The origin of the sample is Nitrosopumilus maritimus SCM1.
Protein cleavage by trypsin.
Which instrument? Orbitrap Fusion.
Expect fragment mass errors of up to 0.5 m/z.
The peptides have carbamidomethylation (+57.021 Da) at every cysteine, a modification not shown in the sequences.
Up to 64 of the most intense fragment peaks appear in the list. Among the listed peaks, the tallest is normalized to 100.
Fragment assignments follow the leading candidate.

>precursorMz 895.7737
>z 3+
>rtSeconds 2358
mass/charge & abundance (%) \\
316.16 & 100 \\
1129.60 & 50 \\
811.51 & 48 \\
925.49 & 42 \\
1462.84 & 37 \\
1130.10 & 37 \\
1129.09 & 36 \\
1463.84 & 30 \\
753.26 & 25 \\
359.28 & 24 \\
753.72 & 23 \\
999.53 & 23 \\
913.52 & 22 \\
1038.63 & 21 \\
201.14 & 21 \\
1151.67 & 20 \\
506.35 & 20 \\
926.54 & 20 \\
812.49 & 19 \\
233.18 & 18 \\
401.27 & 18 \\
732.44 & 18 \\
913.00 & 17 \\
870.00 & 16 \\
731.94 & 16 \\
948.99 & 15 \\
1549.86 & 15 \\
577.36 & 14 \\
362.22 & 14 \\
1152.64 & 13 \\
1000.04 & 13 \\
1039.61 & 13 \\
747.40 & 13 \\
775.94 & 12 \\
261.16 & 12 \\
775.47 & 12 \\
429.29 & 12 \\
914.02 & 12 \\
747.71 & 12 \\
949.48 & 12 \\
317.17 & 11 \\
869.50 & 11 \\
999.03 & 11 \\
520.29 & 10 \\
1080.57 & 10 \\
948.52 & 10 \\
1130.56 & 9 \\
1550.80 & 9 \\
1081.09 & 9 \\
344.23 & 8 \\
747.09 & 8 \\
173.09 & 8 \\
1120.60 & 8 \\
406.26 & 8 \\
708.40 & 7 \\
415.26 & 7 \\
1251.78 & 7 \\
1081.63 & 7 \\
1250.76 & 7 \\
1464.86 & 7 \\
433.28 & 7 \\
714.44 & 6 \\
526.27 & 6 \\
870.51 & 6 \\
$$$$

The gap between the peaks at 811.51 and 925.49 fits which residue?
Difference 113.98, in line with asparagine (N) (residue mass 114.04).

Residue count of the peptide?
Peptide length = 25 residues.

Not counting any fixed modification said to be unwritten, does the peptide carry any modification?
The answer is no.

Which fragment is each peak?
m/z 359.28: y3
m/z 506.35: y4
m/z 577.36: y5
m/z 714.44: y6
m/z 811.51: y7
m/z 406.26: y7++
m/z 925.49: y8
m/z 1038.63: y9
m/z 1151.67: y10
m/z 1250.76: y11
m/z 1462.84: y13
m/z 731.94: y13++
m/z 1549.86: y14
m/z 775.47: y14++
m/z 869.50: y16++
m/z 913.00: y17++
m/z 999.03: y19++
m/z 1080.57: y20++
m/z 1129.09: y21++
m/z 753.26: y21+++
m/z 201.14: b2
m/z 316.16: b3
m/z 429.29: b4
m/z 526.27: b5
m/z 173.09: a2
m/z 401.27: a4
m/z 948.52: b9 or y18++
m/z 812.49: y7 isotope
m/z 926.54: y8 isotope
m/z 1039.61: y9 isotope
m/z 1152.64: y10 isotope
m/z 1463.84: y13 isotope
m/z 1550.80: y14 isotope

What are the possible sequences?
1. AEDLPYTASGMSPDVLINPHAFPSR (99%)

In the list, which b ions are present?
b2, b3, b4 and b5.

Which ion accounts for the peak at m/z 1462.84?
You are looking at y13 at m/z 1462.84, which corresponds to the last 13 residues (PDVLINPHAFPSR), charge 1+.

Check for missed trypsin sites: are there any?
No missed sites.